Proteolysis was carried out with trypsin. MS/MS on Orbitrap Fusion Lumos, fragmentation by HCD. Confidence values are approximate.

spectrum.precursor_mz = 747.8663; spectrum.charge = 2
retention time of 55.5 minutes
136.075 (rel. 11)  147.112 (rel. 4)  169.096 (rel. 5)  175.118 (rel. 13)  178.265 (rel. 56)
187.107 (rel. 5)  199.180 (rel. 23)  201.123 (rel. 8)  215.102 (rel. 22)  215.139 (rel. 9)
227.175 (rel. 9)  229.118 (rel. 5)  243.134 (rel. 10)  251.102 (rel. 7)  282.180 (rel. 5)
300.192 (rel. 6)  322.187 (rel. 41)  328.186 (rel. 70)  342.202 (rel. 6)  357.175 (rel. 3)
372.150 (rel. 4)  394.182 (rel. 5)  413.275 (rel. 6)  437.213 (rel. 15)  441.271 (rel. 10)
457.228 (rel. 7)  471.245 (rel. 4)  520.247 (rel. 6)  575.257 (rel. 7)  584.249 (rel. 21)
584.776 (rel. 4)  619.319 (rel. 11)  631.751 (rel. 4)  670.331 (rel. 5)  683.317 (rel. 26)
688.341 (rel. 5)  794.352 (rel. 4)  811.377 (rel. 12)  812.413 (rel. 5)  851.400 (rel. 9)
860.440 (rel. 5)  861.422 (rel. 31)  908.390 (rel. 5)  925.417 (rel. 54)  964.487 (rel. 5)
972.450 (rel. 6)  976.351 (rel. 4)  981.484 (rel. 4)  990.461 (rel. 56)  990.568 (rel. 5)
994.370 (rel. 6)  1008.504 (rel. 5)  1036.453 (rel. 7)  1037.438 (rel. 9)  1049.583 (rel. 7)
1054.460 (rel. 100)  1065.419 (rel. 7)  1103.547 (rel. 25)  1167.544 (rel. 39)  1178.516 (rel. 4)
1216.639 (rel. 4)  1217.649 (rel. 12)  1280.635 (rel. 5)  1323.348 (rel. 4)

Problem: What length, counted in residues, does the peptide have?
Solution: Residue count: 12.

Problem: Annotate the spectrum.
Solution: y1 at 175.118, y2 at 322.187, y3 at 437.213, y4 at 584.249, y5 at 683.317, y6 at 811.377, y7 at 925.417, y8 at 1054.460, y9 at 1167.544, y10 at 1280.635, b2 at 215.102, b3 at 328.186, b4 at 441.271, b7 at 812.413, y4-CH4SO at 520.247, y5-CH4SO at 619.319, y6-NH3 at 794.352, y7-CH4SO at 861.422, y7-NH3 at 908.390, y8-CH4SO at 990.461, y8-H2O at 1036.453, y8-NH3 at 1037.438, y9-CH4SO at 1103.547, a2 at 187.107, a3 at 300.192, a4 at 413.275, internal II-CO at 199.180, internal DI-CO at 201.123, internal IE-CO at 215.139, internal II at 227.175, internal DI at 229.118, internal IE at 243.134, internal DII at 342.202, internal IEN at 357.175, internal ENQ at 372.150, internal DIIE at 471.245

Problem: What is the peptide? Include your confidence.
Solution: VDIIENQVM(+15.99)DFR - high
Likely also present: YEGSGEDGGAAAQSLYIANHAY, charge 3, m/z 748.66; its peaks: y5 at 575.257, y6 at 688.341, y7 at 851.400, y8 at 964.487, b11 at 994.370